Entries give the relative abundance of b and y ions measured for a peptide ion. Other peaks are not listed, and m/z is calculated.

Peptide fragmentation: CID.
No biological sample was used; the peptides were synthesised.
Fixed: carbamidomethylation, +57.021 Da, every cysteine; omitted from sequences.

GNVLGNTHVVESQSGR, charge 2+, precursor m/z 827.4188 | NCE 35
(232.140,1) [y2]
(271.140,10) [b3]
(319.172,4) [y3]
(384.224,3) [b4]
(397.201,1) [b8²⁺]
(431.225,1) [y8²⁺]
(441.246,2) [b5]
(447.231,5) [y4]
(496.270,1) [b10²⁺]
(499.754,5) [y9²⁺]
(534.263,47) [y5]
(550.278,2) [y10²⁺]
(555.289,2) [b6]
(604.307,2) [b12²⁺]
(607.300,6) [y11²⁺]
(635.810,35) [y12²⁺]
(656.336,5) [b7]
(663.306,52) [y6]
(668.336,1) [b13²⁺]
(692.352,62) [y13²⁺]
(711.852,2) [b14²⁺]
(740.363,1) [b15²⁺]
(741.887,18) [y14²⁺]
(762.374,100) [y7]
(793.395,25) [b8]
(798.908,5) [y15²⁺]
(861.442,49) [y8]
(892.464,53) [b9]
(991.532,38) [b10]
(998.501,62) [y9]
(1099.549,33) [y10]
(1120.575,33) [b11]
(1207.607,4) [b12]
(1213.592,17) [y11]
(1270.613,65) [y12]
(1335.665,7) [b13]
(1383.698,11) [y13]
(1422.697,4) [b14]
(1479.719,2) [b15]
(1482.766,1) [y14]

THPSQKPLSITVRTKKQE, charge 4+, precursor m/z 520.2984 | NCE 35
(148.060,1) [y1]
(178.108,3) [y4³⁺]
(212.103,1) [b4²⁺]
(227.122,1) [b6³⁺]
(239.114,72) [b2]
(259.473,2) [b7³⁺]
(263.824,1) [y6³⁺]
(276.119,2) [y2]
(276.132,2) [b5²⁺]
(296.847,1) [y7³⁺]
(297.168,1) [b8³⁺]
(317.182,1) [y5²⁺]
(326.179,1) [b9³⁺]
(330.529,1) [y8³⁺]
(336.167,1) [b3]
(340.180,1) [b6²⁺]
(363.873,1) [b10³⁺]
(368.224,1) [y9³⁺]
(395.233,1) [y6²⁺]
(397.556,1) [b11³⁺]
(404.214,4) [y3]
(423.199,2) [b4]
(430.579,1) [b12³⁺]
(434.930,1) [y11³⁺]
(444.767,1) [y7²⁺]
(445.248,2) [b8²⁺]
(482.612,1) [b13³⁺]
(495.291,19) [y8²⁺]
(509.979,6) [y13³⁺]
(532.309,1) [y4]
(545.306,2) [b10²⁺]
(551.257,6) [b5]
(552.665,5) [y14³⁺]
(595.349,12) [y10²⁺]
(595.830,12) [b11²⁺]
(633.357,1) [y5]
(644.378,3) [b17³⁺]
(651.891,6) [y11²⁺]
(679.352,9) [b6]
(700.417,100) [y12²⁺]
(723.415,1) [b13²⁺]
(764.464,11) [y13²⁺]
(773.939,1) [b14²⁺]
(776.405,1) [b7]
(789.458,1) [y6]
(828.494,3) [y14²⁺]
(837.986,1) [b15²⁺]
(872.010,3) [y15²⁺]
(888.526,1) [y7]
(889.489,1) [b8]
(902.034,1) [b16²⁺]
(920.536,1) [y16²⁺]
(989.574,1) [y8]
(1102.658,1) [y9]
(1189.690,1) [y10]
(1190.653,1) [b11]
(1399.827,1) [y12]

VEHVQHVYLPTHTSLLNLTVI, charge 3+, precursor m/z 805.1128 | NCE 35
(229.118,1) [b2]
(231.170,3) [y2]
(297.156,1) [b5²⁺]
(332.218,18) [y3]
(415.219,1) [b7²⁺]
(445.302,4) [y4]
(465.246,1) [b4]
(496.751,2) [b8²⁺]
(553.293,6) [b9²⁺]
(559.345,3) [y5]
(652.343,6) [b11²⁺]
(654.880,3) [y12²⁺]
(672.429,4) [y6]
(711.422,2) [y13²⁺]
(720.873,2) [b12²⁺]
(730.363,10) [b6]
(771.397,4) [b13²⁺]
(785.513,8) [y7]
(792.953,12) [y14²⁺]
(829.432,1) [b7]
(842.488,4) [y15²⁺]
(871.455,12) [b15²⁺]
(872.545,2) [y8]
(927.997,28) [b16²⁺]
(973.593,4) [y9]
(985.018,29) [b17²⁺]
(1024.581,5) [y18²⁺]
(1041.560,52) [b18²⁺]
(1092.084,100) [b19²⁺]
(1093.110,36) [y19²⁺]
(1105.579,3) [b9]
(1110.652,1) [y10]
(1141.618,29) [b20²⁺]
(1157.631,1) [y20²⁺]
(1202.632,1) [b10]
(1308.752,1) [y12]
(1421.836,1) [y13]
(1854.986,1) [b16]

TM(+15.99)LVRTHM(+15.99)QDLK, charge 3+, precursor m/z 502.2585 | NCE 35
(147.113,1) [y1]
(188.116,1) [y3²⁺]
(249.090,4) [b2]
(252.145,1) [y4²⁺]
(260.197,31) [y2]
(309.176,1) [b5²⁺]
(359.699,1) [b6²⁺]
(362.174,2) [b3]
(375.224,1) [y3]
(394.192,1) [y6²⁺]
(428.229,3) [b7²⁺]
(444.716,1) [y7²⁺]
(461.243,2) [b4]
(522.766,2) [y8²⁺]
(565.776,1) [b9²⁺]
(572.301,4) [y9²⁺]
(617.344,1) [b5]
(623.289,100) [b10²⁺]
(628.843,31) [y10²⁺]
(650.318,2) [y5]
(679.831,6) [b11²⁺]
(702.360,3) [y11²⁺]
(718.392,1) [b6]
(787.377,1) [y6]
(855.451,1) [b7]
(888.424,1) [y7]
(1002.486,1) [b8]

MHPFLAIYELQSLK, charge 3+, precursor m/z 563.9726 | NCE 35
(183.583,1) [b3²⁺]
(238.147,1) [y4²⁺]
(257.118,1) [b4²⁺]
(260.197,4) [y2]
(269.107,2) [b2]
(294.689,2) [y5²⁺]
(313.660,1) [b5²⁺]
(347.229,12) [y3]
(349.178,3) [b6²⁺]
(359.211,2) [y6²⁺]
(366.159,1) [b3]
(405.720,16) [b7²⁺]
(440.742,16) [y7²⁺]
(475.287,15) [y4]
(487.252,100) [b8²⁺]
(497.284,8) [y8²⁺]
(513.228,3) [b4]
(551.773,17) [b9²⁺]
(588.372,15) [y5]
(589.345,4) [y10²⁺]
(608.315,14) [b10²⁺]
(626.312,2) [b5]
(672.344,30) [b11²⁺]
(697.349,17) [b6]
(711.406,3) [y12²⁺]
(715.860,7) [b12²⁺]
(717.414,13) [y6]
(772.403,16) [b13²⁺]
(810.433,16) [b7]
(880.477,16) [y7]
(973.496,2) [b8]
(993.562,1) [y8]
(1102.539,1) [b9]
(1215.623,1) [b10]

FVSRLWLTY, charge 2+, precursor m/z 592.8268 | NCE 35
(182.081,14) [y1]
(247.144,9) [b2]
(283.129,55) [y2]
(302.184,1) [b5²⁺]
(334.176,1) [b3]
(395.224,1) [b6²⁺]
(396.213,25) [y3]
(451.766,4) [b7²⁺]
(490.277,8) [b4]
(502.290,73) [b8²⁺]
(519.293,1) [y8²⁺]
(582.292,13) [y4]
(603.361,21) [b5]
(695.376,3) [y5]
(789.441,62) [b6]
(851.477,2) [y6]
(902.525,100) [b7]
(938.509,33) [y7]
(1003.572,47) [b8]
(1037.578,1) [y8]

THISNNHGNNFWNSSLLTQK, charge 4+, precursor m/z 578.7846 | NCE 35
(239.114,2) [b2]
(245.155,2) [y4²⁺]
(268.796,1) [b7³⁺]
(275.171,3) [y2]
(277.140,2) [b5²⁺]
(301.697,5) [y5²⁺]
(325.818,1) [b9³⁺]
(334.162,3) [b6²⁺]
(345.213,7) [y6²⁺]
(352.198,2) [b3]
(376.219,27) [y3]
(388.729,17) [y7²⁺]
(402.691,1) [b7²⁺]
(431.202,2) [b8²⁺]
(439.230,7) [b4]
(445.751,8) [y8²⁺]
(474.881,83) [b12³⁺]
(488.223,2) [b9²⁺]
(489.303,69) [y4]
(512.896,29) [b13³⁺]
(538.790,10) [y9²⁺]
(541.906,77) [b14³⁺]
(545.245,31) [b10²⁺]
(553.273,7) [b5]
(587.289,1) [y15³⁺]
(602.387,69) [y5]
(608.612,19) [b16³⁺]
(612.325,1) [y10²⁺]
(618.779,100) [b11²⁺]
(625.303,2) [y16³⁺]
(646.306,32) [b17³⁺]
(654.314,3) [y17³⁺]
(667.316,2) [b6]
(679.989,7) [b18³⁺]
(689.419,27) [y6]
(692.008,5) [y18³⁺]
(711.819,33) [b12²⁺]
(722.675,11) [b19³⁺]
(737.695,8) [y19³⁺]
(754.878,5) [y13²⁺]
(768.840,34) [b13²⁺]
(776.451,52) [y7]
(812.356,12) [b14²⁺]
(855.872,15) [b15²⁺]
(861.396,1) [b8]
(880.429,1) [y15²⁺]
(890.494,26) [y8]
(937.451,1) [y16²⁺]
(975.439,1) [b9]
(980.967,1) [y17²⁺]
(1076.573,5) [y9]
(1236.550,1) [b11]

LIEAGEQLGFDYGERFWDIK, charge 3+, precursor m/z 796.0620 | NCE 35
(227.175,4) [b2]
(260.197,8) [y2]
(281.155,1) [y4²⁺]
(356.218,7) [b3]
(375.224,1) [y3]
(427.255,7) [b4]
(484.277,3) [b5]
(497.261,4) [y7²⁺]
(525.772,2) [y8²⁺]
(561.303,1) [y4]
(607.304,7) [y9²⁺]
(613.319,3) [b6]
(664.817,9) [y10²⁺]
(708.372,3) [y5]
(738.351,11) [y11²⁺]
(741.378,7) [b7]
(766.862,56) [y12²⁺]
(839.907,2) [b15²⁺]
(854.462,10) [b8]
(864.473,2) [y6]
(887.433,19) [y14²⁺]
(911.483,3) [b9]
(913.441,2) [b16²⁺]
(993.515,1) [y7]
(1006.481,2) [b17²⁺]
(1015.984,100) [y17²⁺]
(1050.537,1) [y8]
(1058.552,1) [b10]
(1063.995,30) [b18²⁺]
(1120.537,1) [b19²⁺]
(1137.047,9) [y19²⁺]
(1173.579,2) [b11]
(1213.600,3) [y9]
(1328.627,1) [y10]
(1336.642,1) [b12]
(1522.706,1) [b14]
(1532.717,1) [y12]
(1645.801,1) [y13]
(1678.807,1) [b15]
(1773.859,1) [y14]
(1902.902,1) [y15]